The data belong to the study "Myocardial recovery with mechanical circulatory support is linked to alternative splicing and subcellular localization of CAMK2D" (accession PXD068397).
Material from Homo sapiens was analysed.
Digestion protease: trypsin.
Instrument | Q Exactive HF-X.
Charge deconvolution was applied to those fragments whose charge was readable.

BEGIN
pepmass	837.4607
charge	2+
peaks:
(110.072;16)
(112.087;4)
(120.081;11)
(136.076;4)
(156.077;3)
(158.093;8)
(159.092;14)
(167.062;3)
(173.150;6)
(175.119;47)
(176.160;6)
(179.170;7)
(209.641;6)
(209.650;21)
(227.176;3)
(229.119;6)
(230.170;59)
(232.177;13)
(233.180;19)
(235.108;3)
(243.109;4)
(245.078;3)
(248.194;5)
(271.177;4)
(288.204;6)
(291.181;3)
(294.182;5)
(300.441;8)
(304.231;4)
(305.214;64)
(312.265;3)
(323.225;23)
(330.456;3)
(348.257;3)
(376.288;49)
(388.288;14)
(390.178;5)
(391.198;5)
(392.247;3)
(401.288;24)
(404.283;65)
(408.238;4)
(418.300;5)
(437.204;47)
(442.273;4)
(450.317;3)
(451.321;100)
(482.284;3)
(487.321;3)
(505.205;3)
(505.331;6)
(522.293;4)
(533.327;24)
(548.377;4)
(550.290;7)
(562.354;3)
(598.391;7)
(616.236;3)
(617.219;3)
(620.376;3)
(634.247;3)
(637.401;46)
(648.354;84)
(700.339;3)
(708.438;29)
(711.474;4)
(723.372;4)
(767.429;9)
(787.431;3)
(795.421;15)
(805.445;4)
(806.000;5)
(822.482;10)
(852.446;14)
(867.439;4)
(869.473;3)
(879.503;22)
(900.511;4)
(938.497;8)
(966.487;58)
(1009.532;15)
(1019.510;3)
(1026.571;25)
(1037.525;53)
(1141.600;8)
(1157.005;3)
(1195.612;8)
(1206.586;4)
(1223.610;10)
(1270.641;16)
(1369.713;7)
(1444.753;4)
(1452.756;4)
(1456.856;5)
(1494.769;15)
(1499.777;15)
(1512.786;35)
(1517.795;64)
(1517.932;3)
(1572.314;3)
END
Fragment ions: 120.081 imm. F; 159.092 imm. W; 243.109 int(GNA); 245.078 int(ED); 305.214 intact tag; 376.288 a1; 390.178 int(FGNA); 404.283 b1; 451.321 y1; 505.331 a2; 533.327 b2; 620.376 y2-NH3; 637.401 y2; 648.354 b3; 708.438 y3; 767.429 a4; 795.421 b4; 822.482 y4; 852.446 b5; 879.503 y5; 938.497 a6; 966.487 b6; 1009.532 a7; 1019.510 b7-H2O; 1026.571 y6; 1037.525 b7; 1141.600 y7; 1195.612 a8; 1206.586 b8-NH3; 1223.610 b8; 1270.641 y8
Candidate sequences: {"[TMTpro]-VEDFGNAWK[TMTpro]": "99%"}
Modifications: a TMTpro tag on the N-terminus and a TMTpro tag on K9; Calculated monoisotopic mass: 1672.9070 Da; Intensity explained: 55%; Cleavages seen: 8 of 8; Source protein: von Willebrand factor (VWF, P04275); Position in protein: 546-554; Taxon: Homo sapiens; Observed mass: 1672.907 Da; Stretches of unproven order: none